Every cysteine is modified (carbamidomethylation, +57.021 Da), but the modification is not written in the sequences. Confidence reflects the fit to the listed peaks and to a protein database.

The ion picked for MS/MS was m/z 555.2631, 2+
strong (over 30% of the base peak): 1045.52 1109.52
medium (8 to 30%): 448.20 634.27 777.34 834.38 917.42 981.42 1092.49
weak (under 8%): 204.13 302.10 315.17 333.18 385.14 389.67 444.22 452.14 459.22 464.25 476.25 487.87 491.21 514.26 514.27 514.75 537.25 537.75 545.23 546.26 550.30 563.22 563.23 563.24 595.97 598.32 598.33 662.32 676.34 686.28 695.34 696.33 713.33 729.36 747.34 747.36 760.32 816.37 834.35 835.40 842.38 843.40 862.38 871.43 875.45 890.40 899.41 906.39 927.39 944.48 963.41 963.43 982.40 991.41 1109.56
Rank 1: KM[Oxidation]SLADDEGK (confidence 99%)
Modified residues: oxidation on M2
Error: +4.1 ppm
Matched intensity: 68%
Protein: T9SS C-terminal target domain-containing protein (D1632_04965, A0A3M7LFJ5)
Protein positions: 581-590
Organism: Chryseobacterium nematophagum
What each peak is:
y2 204.13
int(ADD) 302.10
y3-H2O 315.17
y3 333.18
y4 448.20
b4-NH3 459.22
b4 476.25
y9++ 491.21
y5-H2O 545.23
parent-H2O++ 546.26
y5 563.23
b6-CH4SO 598.32
y6 634.27
b6 662.32
y7 747.36
b7-NH3 760.32
b7 777.34
y8-H2O 816.37
y8 834.38
b9-CH4SO 899.41
b8 906.39
y9-CH4SO 917.42
b9 963.41
y9 981.42
parent 1109.52

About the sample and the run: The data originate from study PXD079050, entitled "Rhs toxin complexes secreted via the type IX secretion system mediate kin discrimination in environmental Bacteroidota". This sample is of Chryseobacterium nematophagum origin. Sample details: material: culture supernatant (secreted proteins); genotype: wild type; time: overnight culture; extract: TCA precipitation. The proteins had been digested by trypsin. The spectra were recorded on timsTOF HT.